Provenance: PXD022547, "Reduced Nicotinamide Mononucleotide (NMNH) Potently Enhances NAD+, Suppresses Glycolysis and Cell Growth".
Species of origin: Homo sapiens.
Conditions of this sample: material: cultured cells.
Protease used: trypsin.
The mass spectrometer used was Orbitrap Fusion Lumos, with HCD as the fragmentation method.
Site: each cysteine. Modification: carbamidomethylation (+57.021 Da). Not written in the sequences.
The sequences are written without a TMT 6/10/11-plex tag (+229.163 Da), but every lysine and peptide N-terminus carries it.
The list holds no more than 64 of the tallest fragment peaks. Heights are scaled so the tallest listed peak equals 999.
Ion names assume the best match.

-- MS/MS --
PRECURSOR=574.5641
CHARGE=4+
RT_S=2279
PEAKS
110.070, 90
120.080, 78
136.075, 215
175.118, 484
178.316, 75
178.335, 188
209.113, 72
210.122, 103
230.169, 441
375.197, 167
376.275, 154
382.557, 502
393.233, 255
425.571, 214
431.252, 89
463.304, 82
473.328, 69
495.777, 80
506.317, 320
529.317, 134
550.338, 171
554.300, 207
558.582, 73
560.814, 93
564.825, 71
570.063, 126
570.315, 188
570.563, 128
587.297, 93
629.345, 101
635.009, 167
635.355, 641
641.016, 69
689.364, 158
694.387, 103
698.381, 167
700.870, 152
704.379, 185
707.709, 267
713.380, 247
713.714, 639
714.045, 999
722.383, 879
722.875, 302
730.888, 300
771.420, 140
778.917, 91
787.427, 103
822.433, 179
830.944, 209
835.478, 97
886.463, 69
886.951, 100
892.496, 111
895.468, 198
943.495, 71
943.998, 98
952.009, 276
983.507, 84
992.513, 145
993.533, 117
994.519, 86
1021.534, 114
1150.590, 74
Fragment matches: y1 +R 175.118 | y3 +AE 375.197 | y5^2+ +KE 431.252 | y7^3+ +QR 382.557 | y8^3+ +E 425.571 | y10^2+ +GE 730.888 | y11^2+ +L 787.427 | y12^2+ +S 830.944 | y12^3+ 554.300 | y13^2+ +E 895.468 | y14^2+ +L 952.009 | y14^3+ 635.009 | b1 +Y 393.233 | b2 +L 506.317 | b3 +E 635.355 | b4 +S 722.383 | b5 +L 835.478 | b6 +G 892.496 | b7 +E 1021.534 | b8 +E 1150.590 | b12^3+ 641.016 | b14^3+ +AE 707.709 | y7-NH3^2+ 564.825 | y8-NH3^2+ 629.345 | y11-NH3^2+ 778.917 | y12-NH3^2+ 822.433 | y13-H2O^2+ 886.463 | y13-NH3^2+ 886.951 | y14-NH3^2+ 943.495 | b4-H2O 704.379 | precursor-H2O^4+ 570.063 | precursor-NH3^4+ 570.315 | imm(Y) 136.075 | whole tag 230.169 | precursor-NH3^4+ isotope 570.563 | y14-NH3^2+ isotope 943.998
Rank 1: YLESLGEEQRKEAER
Posterior probability: 0.99
Precursor mass error: +0.0 ppm | Cleavages seen: 11 of 14 | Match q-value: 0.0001 | From protein: Nucleobindin-1 (NUCB1, Q02818) | Residues: 190-204 | Precursor neutral mass: 2294.227 Da | Stretches of unproven order: Q9-R10, K11-E12, A13-E14